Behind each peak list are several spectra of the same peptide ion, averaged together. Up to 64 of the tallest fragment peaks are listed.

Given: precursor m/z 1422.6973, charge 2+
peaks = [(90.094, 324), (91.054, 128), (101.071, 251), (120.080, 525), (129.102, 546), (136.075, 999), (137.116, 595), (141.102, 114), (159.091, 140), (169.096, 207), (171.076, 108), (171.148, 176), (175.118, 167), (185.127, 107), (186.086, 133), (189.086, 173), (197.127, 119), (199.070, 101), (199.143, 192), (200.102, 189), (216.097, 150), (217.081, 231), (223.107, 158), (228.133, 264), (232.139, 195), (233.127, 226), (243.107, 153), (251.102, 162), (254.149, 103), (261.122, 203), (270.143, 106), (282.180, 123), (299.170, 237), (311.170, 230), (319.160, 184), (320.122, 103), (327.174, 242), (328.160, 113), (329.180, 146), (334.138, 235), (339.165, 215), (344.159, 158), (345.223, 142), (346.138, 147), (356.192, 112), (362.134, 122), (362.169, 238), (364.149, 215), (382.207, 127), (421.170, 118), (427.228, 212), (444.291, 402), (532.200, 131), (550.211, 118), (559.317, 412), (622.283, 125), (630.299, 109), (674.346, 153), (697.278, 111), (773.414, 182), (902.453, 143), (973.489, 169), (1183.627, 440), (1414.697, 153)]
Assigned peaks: 175.12: y1, 232.14: y2, 345.22: y3, 444.29: y4, 559.32: y5, 674.35: y6, 773.41: y7, 902.45: y8, 973.49: y9, 1183.63: y11, 1414.70: y13, 199.14: b2, 171.15: a2, 282.18: internal-PLA, 299.17: internal-VAQ, 328.16: internal-AQGA, 344.16: internal-PYT-H2O, 356.19: internal-VAQG, 362.17: internal-PYT, 532.20: internal-TWEN[Deamidated], 101.07: imm. Q, 136.08: imm. Y, 159.09: imm. W
Potential peptides:
  VVAQGAPYTWEN[Deamidated]LCQPLAEVDDVLGR (confidence 80%)
  VVAQ[Deamidated]GAPYTWENLCQPLAEVDDVLGR (confidence 5%)
Protein: Oligopeptidase A (prlC, P27298); Location: 40-65; Organism: Escherichia coli

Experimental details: Sample species: Escherichia coli. Fragmentation: HCD.